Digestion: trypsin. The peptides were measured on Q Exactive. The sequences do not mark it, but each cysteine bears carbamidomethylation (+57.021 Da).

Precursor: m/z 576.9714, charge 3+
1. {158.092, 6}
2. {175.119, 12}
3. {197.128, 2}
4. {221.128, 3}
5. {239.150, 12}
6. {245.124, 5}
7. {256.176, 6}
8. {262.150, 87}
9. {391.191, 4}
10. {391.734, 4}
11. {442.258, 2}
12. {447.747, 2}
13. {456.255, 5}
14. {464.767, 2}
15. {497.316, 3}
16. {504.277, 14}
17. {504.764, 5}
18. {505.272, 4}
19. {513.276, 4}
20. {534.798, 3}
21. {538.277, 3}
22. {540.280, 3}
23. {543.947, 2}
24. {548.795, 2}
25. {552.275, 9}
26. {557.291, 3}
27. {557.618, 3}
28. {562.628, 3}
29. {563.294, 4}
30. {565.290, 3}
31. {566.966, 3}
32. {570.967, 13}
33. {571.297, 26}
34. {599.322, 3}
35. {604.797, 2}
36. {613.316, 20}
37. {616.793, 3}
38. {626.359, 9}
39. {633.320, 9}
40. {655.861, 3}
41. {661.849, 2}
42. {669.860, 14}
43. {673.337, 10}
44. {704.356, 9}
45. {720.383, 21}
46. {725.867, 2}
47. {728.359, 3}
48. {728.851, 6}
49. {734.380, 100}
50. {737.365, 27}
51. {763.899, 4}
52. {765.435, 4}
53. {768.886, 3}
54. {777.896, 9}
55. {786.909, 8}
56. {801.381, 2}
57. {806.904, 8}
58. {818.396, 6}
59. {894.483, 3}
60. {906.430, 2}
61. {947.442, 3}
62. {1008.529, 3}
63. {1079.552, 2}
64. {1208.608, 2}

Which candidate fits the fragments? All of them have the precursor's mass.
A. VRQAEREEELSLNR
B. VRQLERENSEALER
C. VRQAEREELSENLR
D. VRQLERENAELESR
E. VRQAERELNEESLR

VRQLERENAELESR, option D. The number of matched b and y ions is 5 for A, 15 for B, 5 for C, 23 for D and 9 for E.

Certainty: 99%
Fragment matches: 175.12 -> y1 | 262.15 -> y2 | 391.19 -> y3 | 504.28 -> y4 | 633.32 -> y5 | 704.36 -> y6 | 818.40 -> y7 | 947.44 -> y8 | 552.28 -> y9²⁺ | 616.79 -> y10²⁺ | 673.34 -> y11²⁺ | 737.37 -> y12²⁺ | 543.95 -> y13³⁺ | 256.18 -> b2 | 497.32 -> b4 | 626.36 -> b5 | 391.73 -> b6²⁺ | 456.26 -> b7²⁺ | 513.28 -> b8²⁺ | 548.80 -> b9²⁺ | 613.32 -> b10²⁺ | 669.86 -> b11²⁺ | 734.38 -> b12²⁺ | 777.90 -> b13²⁺ | 158.09 -> y1-NH3 | 245.12 -> y2-NH3 | 728.36 -> y12-H2O²⁺ | 728.85 -> y12-NH3²⁺ | 806.90 -> y13-NH3²⁺ | 239.15 -> b2-NH3 | 765.44 -> b6-NH3 | 894.48 -> b7-NH3 | 447.75 -> b7-NH3²⁺ | 504.76 -> b8-NH3²⁺ | 1079.55 -> b9-NH3 | 540.28 -> b9-NH3²⁺ | 1208.61 -> b10-NH3 | 604.80 -> b10-NH3²⁺ | 725.87 -> b12-NH3²⁺ | 768.89 -> b13-H2O²⁺ | 570.97 -> prec-H2O³⁺ | 571.30 -> prec-NH3³⁺